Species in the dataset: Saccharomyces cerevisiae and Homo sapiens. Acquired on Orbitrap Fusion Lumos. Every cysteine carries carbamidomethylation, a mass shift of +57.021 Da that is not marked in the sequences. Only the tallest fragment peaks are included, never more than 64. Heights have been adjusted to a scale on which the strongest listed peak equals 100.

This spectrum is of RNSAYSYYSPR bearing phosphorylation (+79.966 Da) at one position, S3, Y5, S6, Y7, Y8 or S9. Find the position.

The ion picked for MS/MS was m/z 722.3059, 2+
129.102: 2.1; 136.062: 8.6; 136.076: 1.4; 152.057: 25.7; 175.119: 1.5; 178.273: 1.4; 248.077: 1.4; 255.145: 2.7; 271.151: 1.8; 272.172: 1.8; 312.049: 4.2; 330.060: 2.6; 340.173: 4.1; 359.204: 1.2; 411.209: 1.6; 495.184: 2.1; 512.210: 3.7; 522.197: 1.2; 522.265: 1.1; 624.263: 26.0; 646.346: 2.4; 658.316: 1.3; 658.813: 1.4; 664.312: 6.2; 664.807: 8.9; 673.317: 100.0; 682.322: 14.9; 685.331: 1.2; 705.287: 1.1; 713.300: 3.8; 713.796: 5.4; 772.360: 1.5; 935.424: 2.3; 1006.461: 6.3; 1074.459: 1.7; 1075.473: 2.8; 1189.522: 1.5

Judged by y7 at 935.424 and y8 at 1006.461, the fit is to S3 and not to Y5. A modification at S3 accounts for y6 at 772.360, y7 at 935.424 and y8 at 1006.461, whereas one at S6 does not. For y6 at 772.360, y7 at 935.424 and y8 at 1006.461, S3 gives a match and placement on Y7 gives none. It sits on S3: RNS[+79.9663]AYSYYSPR.

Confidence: 99%
Fragment assignments: immonium Y at 136.076, y1 at 175.119, y2-NH3 at 255.145, b2 at 271.151, y2 at 272.172, b3-H3PO4 at 340.173, y3 at 359.204, b4-H3PO4 at 411.209, y4 at 522.265, precursor-H3PO4^2 at 673.317, y5 at 685.331, precursor-H2O^2 at 713.300, precursor-NH3^2 at 713.796, y6 at 772.360, y7 at 935.424, y8 at 1006.461, b9-H3PO4 at 1074.459, y10-H3PO4 at 1189.522